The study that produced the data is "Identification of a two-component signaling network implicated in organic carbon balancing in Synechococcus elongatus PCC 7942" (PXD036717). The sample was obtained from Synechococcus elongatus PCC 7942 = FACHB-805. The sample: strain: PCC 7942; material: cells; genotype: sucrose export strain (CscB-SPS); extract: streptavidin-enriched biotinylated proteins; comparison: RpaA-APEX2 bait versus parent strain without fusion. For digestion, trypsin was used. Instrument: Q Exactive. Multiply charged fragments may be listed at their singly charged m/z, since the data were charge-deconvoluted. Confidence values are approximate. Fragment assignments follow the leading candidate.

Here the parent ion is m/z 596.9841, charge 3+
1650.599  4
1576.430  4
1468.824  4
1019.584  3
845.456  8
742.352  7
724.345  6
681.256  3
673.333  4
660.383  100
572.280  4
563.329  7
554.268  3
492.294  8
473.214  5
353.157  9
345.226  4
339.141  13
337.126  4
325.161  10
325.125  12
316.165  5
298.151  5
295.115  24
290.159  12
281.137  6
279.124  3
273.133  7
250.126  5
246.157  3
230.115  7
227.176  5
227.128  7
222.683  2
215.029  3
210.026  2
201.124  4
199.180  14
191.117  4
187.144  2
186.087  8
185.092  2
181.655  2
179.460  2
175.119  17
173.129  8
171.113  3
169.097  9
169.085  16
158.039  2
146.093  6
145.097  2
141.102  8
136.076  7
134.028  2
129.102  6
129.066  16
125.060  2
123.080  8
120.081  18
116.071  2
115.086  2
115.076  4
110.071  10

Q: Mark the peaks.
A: 175.12 y1 | 246.16 y2 | 345.23 y3 | 492.29 y4 | 563.33 y5 | 660.38 y6 | 845.46 y8 | 473.21 b4 | 572.28 b5 | 673.33 b6 | 554.27 b5-H2O | 742.35 b7-H2O | 316.17 internal-PAF | 110.07 imm H | 120.08 imm F

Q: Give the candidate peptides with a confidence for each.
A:
* FSHTVTSIAGQPAFVAR, 0.99

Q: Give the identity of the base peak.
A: The peak at m/z 660.383 is the ion y6, which here means the last 6 residues (PAFVAR), charge 1+.